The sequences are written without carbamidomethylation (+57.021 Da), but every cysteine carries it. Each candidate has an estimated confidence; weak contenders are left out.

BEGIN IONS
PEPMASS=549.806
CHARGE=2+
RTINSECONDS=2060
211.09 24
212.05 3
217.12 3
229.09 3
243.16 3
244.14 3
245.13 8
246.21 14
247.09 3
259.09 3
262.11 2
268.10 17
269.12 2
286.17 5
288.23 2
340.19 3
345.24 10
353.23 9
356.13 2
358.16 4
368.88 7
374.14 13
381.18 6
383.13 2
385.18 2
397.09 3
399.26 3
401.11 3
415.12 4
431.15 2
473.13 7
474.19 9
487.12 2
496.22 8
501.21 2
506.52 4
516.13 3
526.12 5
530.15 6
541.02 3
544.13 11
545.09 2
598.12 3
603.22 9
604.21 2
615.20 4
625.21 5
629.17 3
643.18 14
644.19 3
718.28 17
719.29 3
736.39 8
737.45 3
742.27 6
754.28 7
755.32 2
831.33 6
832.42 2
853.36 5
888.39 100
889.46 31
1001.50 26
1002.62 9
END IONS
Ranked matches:
- PIGIDEEVVK (confidence 99%)
Mods: none
Chemical formula: C49H83N11O17
Monoisotopic mass: 1097.5968 Da
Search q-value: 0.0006
Protein: Sirohydrochlorin ferrochelatase (sirB, O34632)
Protein positions: 102-111
Species: Bacillus subtilis
Neutral mass: 1097.597 Da
Fragment ions: 246.21 y2 +VK, 345.24 y3 +V, 474.19 y4 +E, 603.22 y5 +E, 718.28 y6 +D, 831.33 y7 +I, 888.39 y8 +G, 1001.50 y9 +I, 501.21 y9^2, 211.09 b2 +PI, 268.10 b3 +G, 381.18 b4 +I, 496.22 b5 +D, 625.21 b6 +E, 754.28 b7 +E, 853.36 b8 +V, 229.09 y2-NH3, 736.39 b7-H2O, 353.23 a4, 604.21 y5 iso1, 719.29 y6 iso1, 737.45 b7-H2O iso1, 755.32 b7 iso1, 832.42 y7 iso1, 889.46 y8 iso1, 1002.62 y9 iso1

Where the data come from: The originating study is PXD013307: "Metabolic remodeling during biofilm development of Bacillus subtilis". Sample from Bacillus subtilis subsp. subtilis NCIB 3610 = ATCC 6051 = DSM 10. Conditions of this sample: strain: NCIB 3610; material: pellicle biofilm cells; time: 28 h. Proteolysis was carried out with trypsin. Fragmentation was carried out by HCD. Low-resolution MS/MS; allow 0.5 m/z on fragment masses.